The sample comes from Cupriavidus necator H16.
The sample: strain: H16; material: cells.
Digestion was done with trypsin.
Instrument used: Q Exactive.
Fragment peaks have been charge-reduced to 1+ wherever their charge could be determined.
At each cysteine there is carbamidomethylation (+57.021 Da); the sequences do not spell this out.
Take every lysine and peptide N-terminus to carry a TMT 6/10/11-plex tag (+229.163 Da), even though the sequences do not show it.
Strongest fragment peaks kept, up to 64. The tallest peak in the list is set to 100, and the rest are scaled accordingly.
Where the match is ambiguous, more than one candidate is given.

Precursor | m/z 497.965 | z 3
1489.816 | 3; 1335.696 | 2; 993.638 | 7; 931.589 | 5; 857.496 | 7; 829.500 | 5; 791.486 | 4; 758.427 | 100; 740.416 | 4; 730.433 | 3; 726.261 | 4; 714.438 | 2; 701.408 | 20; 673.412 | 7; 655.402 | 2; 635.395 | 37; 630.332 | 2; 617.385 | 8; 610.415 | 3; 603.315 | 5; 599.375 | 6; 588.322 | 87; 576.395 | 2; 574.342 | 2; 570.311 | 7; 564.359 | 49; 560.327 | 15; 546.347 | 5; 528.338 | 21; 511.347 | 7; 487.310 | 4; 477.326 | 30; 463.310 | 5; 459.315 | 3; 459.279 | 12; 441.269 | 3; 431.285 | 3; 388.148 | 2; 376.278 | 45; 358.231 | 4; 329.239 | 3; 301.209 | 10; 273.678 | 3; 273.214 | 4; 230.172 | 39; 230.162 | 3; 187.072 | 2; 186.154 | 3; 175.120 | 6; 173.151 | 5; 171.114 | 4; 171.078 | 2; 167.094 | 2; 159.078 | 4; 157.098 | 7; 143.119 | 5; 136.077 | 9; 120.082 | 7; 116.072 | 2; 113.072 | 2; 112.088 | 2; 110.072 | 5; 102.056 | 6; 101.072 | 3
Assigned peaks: y1 = 376.278, y2 = 477.326, y3 = 564.359, y4 = 635.395, y6 = 791.486, b1 = 301.209, b2 = 358.231, b3 = 459.279, b4 = 588.322, b5 = 701.408, b6 = 758.427, b7 = 857.496, y2-H2O = 459.315, y2-H2O++ = 230.162, y3-H2O = 546.347, y3-H2O++ = 273.678, y4-H2O = 617.385, b3-H2O = 441.269, b4-H2O = 570.311, b6-H2O = 740.416, a1 = 273.214, a3 = 431.285, a4 = 560.327, a5 = 673.412, a6 = 730.433, a7 = 829.500, internal-IG-CO = 143.119, internal-GV = 157.098, internal-GT = 159.078, internal-IG = 171.114, E immonium = 102.056, tag ion = 230.172
Rank 1: AGTEIGVASTK
Confidence: confident, 99%
PTMs: only the fixed ones | Theoretical neutral mass: 1490.8710 Da | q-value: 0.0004 | Protein: Glutamine--fructose-6-phosphate aminotransferase [isomerizing] (glmS, Q0KF06) | Organism: Cupriavidus necator | Precursor neutral mass: 1490.873 Da | Stretches of unproven order: none